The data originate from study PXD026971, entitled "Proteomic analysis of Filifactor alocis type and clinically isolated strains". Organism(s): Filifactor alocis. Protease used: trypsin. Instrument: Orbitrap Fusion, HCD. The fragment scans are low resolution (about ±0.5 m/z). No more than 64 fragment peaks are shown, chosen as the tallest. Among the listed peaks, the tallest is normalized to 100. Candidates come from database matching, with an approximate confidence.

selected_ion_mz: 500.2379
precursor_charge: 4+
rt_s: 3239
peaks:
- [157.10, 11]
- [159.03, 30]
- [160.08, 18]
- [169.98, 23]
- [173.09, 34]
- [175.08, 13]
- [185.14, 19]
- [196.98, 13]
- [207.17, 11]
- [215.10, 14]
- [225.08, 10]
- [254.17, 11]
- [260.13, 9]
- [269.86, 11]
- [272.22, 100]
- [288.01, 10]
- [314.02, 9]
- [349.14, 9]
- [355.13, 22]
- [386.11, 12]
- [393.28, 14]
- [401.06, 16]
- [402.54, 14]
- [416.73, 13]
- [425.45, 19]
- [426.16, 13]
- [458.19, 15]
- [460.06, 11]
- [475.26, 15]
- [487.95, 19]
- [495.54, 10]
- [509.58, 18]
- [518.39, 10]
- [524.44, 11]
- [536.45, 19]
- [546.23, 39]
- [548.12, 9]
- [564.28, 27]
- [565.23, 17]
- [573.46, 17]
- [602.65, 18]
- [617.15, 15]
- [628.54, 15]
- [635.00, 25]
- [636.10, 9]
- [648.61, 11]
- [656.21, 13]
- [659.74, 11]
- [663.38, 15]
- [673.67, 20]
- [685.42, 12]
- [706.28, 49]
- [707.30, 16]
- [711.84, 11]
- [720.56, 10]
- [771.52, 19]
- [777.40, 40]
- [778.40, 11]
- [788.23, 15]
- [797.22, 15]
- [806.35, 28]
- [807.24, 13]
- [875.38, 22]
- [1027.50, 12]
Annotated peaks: 157.10 y1-H2O, 159.03 immonium W, 175.08 y1, 254.17 y2-H2O, 260.13 a2, 272.22 y2, 288.01 b2, 401.06 y3, 458.19 b4, 564.28 y4, 656.21 b6-H2O, 706.28 y6, 707.30 y6 isotope, 720.56 y12++, 777.40 y7, 778.40 y7 isotope, 806.35 y14++, 1027.50 y9
Proposed sequence: WTVATN(deam)HC(cam)HLAAAYEPR (prob. 65%); else something unlisted (prob. 35%)
Observed mass: 1996.922 Da